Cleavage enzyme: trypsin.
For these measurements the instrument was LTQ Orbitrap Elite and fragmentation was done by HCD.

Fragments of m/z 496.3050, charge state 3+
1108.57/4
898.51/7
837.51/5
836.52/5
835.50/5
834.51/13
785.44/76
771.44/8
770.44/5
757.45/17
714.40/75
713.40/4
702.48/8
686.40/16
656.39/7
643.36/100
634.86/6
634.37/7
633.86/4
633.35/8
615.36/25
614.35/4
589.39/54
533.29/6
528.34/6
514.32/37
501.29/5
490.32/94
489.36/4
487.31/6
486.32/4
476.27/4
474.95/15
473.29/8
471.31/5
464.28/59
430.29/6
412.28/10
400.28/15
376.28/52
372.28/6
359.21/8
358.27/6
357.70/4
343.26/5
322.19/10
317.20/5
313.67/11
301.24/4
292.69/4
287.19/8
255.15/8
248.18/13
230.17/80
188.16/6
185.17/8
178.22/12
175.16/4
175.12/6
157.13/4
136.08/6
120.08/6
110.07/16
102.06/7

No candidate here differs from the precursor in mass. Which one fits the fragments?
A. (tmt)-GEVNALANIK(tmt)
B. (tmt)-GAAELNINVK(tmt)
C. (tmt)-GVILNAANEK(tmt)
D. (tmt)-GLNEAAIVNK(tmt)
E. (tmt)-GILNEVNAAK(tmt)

D
How many b and y ions match? 3 for A, 6 for B, 2 for C, 11 for D and 3 for E.

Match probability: 99%
Annotation: 376.28 -> y1, 490.32 -> y2, 589.39 -> y3, 702.48 -> y4, 287.19 -> b1, 400.28 -> b2, 514.32 -> b3, 643.36 -> b4, 714.40 -> b5, 785.44 -> b6, 898.51 -> b7, 358.27 -> y1-H2O, 372.28 -> a2, 486.32 -> a3, 615.36 -> a4, 757.45 -> a6, 102.06 -> E immonium, 230.17 -> cleaved tag